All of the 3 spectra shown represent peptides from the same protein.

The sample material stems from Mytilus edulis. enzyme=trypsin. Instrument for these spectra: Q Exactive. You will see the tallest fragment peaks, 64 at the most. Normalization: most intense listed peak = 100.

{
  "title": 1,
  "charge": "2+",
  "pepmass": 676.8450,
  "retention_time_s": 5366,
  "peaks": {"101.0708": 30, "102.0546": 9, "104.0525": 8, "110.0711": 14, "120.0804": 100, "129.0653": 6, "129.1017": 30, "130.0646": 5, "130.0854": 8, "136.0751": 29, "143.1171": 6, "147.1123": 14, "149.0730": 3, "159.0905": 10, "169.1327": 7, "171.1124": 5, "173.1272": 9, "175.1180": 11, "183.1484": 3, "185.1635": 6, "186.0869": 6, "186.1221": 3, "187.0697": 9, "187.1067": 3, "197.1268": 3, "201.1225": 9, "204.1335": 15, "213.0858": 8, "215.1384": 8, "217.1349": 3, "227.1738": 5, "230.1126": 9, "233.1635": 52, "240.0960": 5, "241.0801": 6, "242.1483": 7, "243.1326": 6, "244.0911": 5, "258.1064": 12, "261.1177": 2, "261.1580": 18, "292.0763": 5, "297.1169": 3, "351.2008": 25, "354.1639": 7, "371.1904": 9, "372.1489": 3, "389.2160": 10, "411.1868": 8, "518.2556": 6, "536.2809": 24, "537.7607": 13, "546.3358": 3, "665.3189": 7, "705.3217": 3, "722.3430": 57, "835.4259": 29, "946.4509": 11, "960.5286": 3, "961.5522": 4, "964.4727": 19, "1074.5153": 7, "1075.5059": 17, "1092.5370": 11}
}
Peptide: FLQELGEGQFGK - secure
Fragment ions:
120.0804  F immonium
722.3430  y7
233.1635  a2
129.1017  y1-H2O
101.0708  Q immonium
835.4259  y8
351.2008  y3
536.2809  y5
964.4727  y9
261.1580  b2
1075.5059  y10-NH3
204.1335  y2
147.1123  y1
537.7607  y10-H2O++
258.1064  int QE
1092.5370  y10
946.4509  y9-H2O
389.2160  b3
371.1904  int LQE
102.0546  E immonium
187.0697  int GE
230.1126  int QE-CO
130.0854  y1-NH3
215.1384  int EL-CO
242.1483  int LQ
665.3189  y6
1074.5153  y10-H2O
186.0869  int GQ
518.2556  b4
243.1326  int EL
143.1171  int LG-CO
240.0960  int QE-H2O
171.1124  int LG
244.0911  int GEG
186.1221  y2-H2O
372.1489  int GEGQ
705.3217  y7-NH3
187.1067  y2-NH3

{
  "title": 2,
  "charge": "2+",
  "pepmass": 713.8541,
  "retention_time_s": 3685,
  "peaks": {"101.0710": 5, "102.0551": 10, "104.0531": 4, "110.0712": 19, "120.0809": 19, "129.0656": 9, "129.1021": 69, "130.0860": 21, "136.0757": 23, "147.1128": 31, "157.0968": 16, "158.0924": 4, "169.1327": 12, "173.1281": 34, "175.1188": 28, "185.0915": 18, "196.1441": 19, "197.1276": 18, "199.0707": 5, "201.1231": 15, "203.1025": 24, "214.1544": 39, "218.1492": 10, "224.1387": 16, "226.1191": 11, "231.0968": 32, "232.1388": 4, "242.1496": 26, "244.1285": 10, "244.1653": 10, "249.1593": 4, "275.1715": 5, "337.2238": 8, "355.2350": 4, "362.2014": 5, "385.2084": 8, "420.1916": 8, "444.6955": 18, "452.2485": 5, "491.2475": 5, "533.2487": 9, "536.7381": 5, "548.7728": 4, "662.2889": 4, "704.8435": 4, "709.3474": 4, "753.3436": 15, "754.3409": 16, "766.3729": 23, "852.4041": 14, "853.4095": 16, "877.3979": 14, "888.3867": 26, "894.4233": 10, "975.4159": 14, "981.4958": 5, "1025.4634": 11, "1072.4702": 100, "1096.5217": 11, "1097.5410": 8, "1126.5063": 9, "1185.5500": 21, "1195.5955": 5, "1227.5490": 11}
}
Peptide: QILPSPEEC[+57.0215]PTR - secure
Fragment ions:
1072.4702  y9
214.1544  a2
175.1188  y1
242.1496  b2
888.3867  y7
1185.5500  y10
444.6955  y7++
224.1387  b2-H2O
975.4159  y8
102.0551  E immonium
533.2487  y4
337.2238  b3-H2O
101.0710  a1
536.7381  y9++
662.2889  y5
704.8435  parent-H2O++
158.0924  y1-NH3
355.2350  b3

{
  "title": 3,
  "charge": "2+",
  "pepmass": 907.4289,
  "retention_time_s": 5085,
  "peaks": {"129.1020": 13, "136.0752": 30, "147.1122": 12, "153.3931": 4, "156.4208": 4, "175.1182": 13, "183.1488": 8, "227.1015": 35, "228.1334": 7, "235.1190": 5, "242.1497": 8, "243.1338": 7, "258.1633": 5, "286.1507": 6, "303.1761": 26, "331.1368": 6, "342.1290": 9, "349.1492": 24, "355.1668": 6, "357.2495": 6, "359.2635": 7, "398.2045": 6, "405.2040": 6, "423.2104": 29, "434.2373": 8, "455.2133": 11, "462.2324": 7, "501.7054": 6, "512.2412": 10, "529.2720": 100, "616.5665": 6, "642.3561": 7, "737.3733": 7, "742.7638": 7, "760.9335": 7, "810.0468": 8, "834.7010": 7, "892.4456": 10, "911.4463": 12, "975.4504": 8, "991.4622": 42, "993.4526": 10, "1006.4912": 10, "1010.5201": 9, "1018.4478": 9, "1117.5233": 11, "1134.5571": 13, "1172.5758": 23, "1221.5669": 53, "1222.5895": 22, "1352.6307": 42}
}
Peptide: FSNLMSQNSYIPEQR - secure
Fragment ions:
529.2720  y4
1221.5669  y10
1352.6307  y11
227.1015  int PE
136.0752  Y immonium
303.1761  y2
349.1492  b3
175.1182  y1
1134.5571  y9
1117.5233  y9-NH3
1006.4912  y8
892.4456  y7
512.2412  y4-NH3
434.2373  a4
228.1334  int NL
642.3561  y5
462.2324  b4
286.1507  y2-NH3
331.1368  b3-H2O

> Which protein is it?
Tyrosine-protein kinase receptor (MEDL_21678, A0A8S3RKK3).

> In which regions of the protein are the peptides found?
FLQELGEGQFGK (421-432), QILPSPEECPTR (655-666), FSNLMSQNSYIPEQR (871-885).

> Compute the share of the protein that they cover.
The coverage comes to 39 of 892 residues, or 4%.